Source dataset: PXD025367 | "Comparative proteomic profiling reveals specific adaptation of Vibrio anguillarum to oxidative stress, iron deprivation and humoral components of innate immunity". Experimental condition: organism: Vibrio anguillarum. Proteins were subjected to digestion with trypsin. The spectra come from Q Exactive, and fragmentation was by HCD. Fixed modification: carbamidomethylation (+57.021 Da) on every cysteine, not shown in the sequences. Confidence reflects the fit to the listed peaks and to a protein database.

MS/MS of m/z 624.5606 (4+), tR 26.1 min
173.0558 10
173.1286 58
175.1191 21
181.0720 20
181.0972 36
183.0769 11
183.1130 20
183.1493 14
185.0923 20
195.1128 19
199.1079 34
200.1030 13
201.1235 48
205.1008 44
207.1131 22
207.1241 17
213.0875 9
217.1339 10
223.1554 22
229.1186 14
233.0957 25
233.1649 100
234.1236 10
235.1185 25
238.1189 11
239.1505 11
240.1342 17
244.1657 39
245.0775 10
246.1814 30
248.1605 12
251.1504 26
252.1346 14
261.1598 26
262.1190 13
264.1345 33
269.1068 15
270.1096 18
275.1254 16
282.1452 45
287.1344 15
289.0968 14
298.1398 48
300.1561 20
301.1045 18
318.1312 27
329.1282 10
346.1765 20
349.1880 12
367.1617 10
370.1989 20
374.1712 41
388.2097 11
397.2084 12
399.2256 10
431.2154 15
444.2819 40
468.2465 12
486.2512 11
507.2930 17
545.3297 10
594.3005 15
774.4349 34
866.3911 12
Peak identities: 233.1649 [a2] | 246.1814 [y2] | 261.1598 [b2] | 507.2930 [y4] | 866.3911 [y7]
Putative peptide: LFPTTVSAQCPAEVKDEDNFVK, 40%
Measured neutral mass: 2494.213 Da